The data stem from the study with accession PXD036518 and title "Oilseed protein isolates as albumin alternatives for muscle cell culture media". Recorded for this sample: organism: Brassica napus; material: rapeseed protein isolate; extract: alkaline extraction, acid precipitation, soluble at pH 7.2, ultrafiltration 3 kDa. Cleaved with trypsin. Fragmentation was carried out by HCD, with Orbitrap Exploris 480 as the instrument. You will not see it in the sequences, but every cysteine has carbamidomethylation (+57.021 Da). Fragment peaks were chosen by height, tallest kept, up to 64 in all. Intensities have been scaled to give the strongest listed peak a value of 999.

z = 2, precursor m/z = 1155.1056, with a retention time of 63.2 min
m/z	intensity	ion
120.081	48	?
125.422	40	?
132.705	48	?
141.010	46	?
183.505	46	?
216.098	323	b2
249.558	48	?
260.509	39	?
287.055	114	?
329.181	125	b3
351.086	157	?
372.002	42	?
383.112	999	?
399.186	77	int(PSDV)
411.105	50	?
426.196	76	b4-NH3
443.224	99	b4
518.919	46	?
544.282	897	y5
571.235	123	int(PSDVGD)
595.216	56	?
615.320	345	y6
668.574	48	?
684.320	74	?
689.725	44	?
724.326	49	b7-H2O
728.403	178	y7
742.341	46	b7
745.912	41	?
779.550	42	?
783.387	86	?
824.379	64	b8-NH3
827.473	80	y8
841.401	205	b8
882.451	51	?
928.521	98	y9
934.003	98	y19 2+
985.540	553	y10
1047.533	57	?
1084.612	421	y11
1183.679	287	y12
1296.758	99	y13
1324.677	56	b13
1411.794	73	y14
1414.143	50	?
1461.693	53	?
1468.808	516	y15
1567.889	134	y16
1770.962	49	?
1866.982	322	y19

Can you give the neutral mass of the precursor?
Multiplying (m/z − 1.00728) by 2 gives a neutral mass of 2308.197 Da.

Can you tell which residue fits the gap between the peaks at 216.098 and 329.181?
Difference 113.083, in line with leucine or isoleucine (L/I) (residue mass 113.084).

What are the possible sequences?
TNLNPSDVGDIVVGTVLAPGSQR
Confidence in the match: firm, 99%
Next best: none found